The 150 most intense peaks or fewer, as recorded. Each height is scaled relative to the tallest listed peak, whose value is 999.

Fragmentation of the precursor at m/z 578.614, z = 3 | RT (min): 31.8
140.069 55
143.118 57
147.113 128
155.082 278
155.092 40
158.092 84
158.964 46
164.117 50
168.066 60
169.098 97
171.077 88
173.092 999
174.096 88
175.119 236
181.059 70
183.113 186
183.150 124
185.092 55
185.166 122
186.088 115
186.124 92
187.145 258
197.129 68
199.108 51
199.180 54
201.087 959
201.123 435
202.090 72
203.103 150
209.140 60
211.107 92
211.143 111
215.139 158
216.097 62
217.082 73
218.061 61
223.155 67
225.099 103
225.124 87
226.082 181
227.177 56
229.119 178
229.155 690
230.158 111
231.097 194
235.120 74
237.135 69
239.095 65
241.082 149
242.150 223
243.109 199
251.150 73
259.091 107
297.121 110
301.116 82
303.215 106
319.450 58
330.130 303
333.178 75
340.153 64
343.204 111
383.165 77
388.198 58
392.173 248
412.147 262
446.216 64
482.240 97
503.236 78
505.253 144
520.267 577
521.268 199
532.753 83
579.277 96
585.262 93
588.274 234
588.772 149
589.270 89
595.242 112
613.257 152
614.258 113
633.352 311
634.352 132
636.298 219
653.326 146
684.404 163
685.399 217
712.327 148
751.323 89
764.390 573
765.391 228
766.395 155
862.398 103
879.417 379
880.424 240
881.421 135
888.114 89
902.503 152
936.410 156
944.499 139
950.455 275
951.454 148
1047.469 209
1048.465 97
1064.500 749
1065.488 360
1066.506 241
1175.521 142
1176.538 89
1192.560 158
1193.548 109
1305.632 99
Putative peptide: AEEVLQNADMLGC(+57.02)RK [firm, 99%]
Modified residues: carbamidomethylation on C13; Elemental formula: C70H120N22O25S2; Explained intensity: 55%; Backbone bonds with an ion: 12 of 14; Protein match: Fimbrin (MMYC01_207740, A0A175VW66); Location: 351-365; Organism: Madurella mycetomatis; Precursor neutral mass: 1732.820 Da; Residues the ladder does not order: A1-E2, G12-C13
Assignments:
173.09  a2
201.09  b2
1064.50  y9
520.27  y4
764.39  y6
201.12  int(EV-CO)
879.42  y7
633.35  y5
330.13  b3
950.46  y8
880.42  y7 13C
588.27  y10-NH3^2+
765.39  y6 13C
242.15  int(LQ)
1047.47  y9-NH3
243.11  int(QN)
521.27  y4 13C
231.10  int(EE-CO)
229.12  int(EV)
1192.56  y10
766.40  y6 13C2
241.08  int(EE-H2O)
588.77  y10-NH3^2+ 13C
951.45  y8 13C
653.33  y11^2+
1175.52  y10-NH3
881.42  y7 13C2
634.35  y5 13C
147.11  y1
186.09  int(NA)
259.09  int(EE)
303.22  y2
862.40  y7-NH3
1305.63  y11
1048.47  y9-NH3 13C
211.11  int(EV-H2O)
589.27  y10-NH3^2+ 13C2
174.10  a2 13C
158.09  int(NA-CO)
532.75  y9^2+
301.12  int(NAD)
503.24  y4-NH3
202.09  b2 13C
446.22  y3-NH3
218.06  int(GC(+57.02))

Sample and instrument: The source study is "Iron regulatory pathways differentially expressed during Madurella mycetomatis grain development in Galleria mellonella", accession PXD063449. The origin of the sample is Madurella mycetomatis. The sample: strain: MM55; material: mycelia; treatment: iron limitation; time: 7 days; medium: iron-deplete yeast nitrogen base with glucose and glutamine, pH 6.5; extract: SDS lysate, FASP tryptic digest. The protein sample was treated with trypsin for digestion. Fragmentation: HCD; instrument: Q Exactive.